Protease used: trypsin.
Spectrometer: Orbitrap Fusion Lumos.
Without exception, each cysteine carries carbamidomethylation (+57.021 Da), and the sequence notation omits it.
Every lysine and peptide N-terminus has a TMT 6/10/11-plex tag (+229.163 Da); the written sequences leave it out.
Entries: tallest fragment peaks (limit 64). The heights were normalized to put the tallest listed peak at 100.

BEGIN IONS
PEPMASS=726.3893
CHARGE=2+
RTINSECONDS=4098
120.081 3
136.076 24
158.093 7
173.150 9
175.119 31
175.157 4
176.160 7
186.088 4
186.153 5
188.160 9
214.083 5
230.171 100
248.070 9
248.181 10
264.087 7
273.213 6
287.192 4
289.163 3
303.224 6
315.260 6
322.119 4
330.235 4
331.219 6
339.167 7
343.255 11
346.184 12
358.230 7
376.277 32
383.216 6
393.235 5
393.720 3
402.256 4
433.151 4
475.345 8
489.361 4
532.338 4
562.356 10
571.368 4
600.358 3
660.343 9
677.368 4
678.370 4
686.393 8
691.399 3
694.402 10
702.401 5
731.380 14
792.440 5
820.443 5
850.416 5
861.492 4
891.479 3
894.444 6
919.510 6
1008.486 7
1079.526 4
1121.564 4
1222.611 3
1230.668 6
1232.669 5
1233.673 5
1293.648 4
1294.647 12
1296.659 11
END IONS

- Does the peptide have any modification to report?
  No, none to report.

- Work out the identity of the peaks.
  175.12 = y1 +R, 792.44 = y7, 1121.56 = y10 +AEE, 331.22 = b1 +T, 402.26 = b2 +A, 660.34 = b4 +EE, 731.38 = b5 +A, 894.44 = b6 +Y, 1008.49 = b7 +N, 1079.53 = b8 +A, 158.09 = y1-NH3, 303.22 = a1, 136.08 = imm. Y, 230.17 = intact tag

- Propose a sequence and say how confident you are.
  TAEEAYNAVVR
Confidence: confident

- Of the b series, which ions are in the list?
  b1, b2, b4, b5, b6, b7 and b8.

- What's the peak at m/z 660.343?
  m/z 660.343, ion b4, the first 4 residues (TAEE), charge 1+.